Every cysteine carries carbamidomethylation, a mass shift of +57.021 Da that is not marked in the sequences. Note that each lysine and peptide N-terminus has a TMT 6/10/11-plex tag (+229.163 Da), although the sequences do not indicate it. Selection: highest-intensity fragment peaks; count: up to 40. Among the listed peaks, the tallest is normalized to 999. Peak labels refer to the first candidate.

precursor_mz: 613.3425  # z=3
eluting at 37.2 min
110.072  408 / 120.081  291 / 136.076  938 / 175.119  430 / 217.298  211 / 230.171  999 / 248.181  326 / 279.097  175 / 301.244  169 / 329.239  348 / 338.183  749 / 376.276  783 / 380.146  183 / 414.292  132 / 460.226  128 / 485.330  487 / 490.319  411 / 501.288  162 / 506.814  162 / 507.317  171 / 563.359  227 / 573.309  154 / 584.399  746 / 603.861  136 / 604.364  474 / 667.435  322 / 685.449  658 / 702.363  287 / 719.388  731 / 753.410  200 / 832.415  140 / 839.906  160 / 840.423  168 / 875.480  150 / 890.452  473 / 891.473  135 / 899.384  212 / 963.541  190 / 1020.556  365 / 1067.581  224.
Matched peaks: imm(Y) = 136.076, cleaved tag = 230.171, internal YN(+0.98) = 279.097, y1 = 376.276, internal TYN(+0.98) = 380.146, b2 = 414.292, b3 = 485.330, y2 = 490.319, b4 = 584.399, y3 = 604.364, b5-H2O = 667.435, b5 = 685.449, y4-NH3 = 702.363, y4 = 719.388, y6 = 875.480, b7 = 963.541, b8 = 1020.556
Possible identities:
* LAAVTYN(+0.98)GVDNNK	98%
Chemical formula: C75[13C]8H134N18[15N]2O26; Mass error: +3.8 ppm

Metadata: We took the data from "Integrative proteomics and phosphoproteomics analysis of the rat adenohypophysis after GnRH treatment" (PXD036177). The biological source of the sample is Rattus norvegicus. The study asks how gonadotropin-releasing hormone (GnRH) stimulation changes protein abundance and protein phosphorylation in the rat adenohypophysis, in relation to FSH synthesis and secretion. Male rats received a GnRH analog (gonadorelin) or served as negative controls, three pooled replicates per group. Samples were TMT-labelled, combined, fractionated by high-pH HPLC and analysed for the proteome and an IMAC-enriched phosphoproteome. The sample: material: adenohypophysis; multiplexed conditions: negative control and GnRH (gonadorelin) treated. Cleaved with trypsin. Precursors were fragmented using HCD; instrument: Q Exactive HF.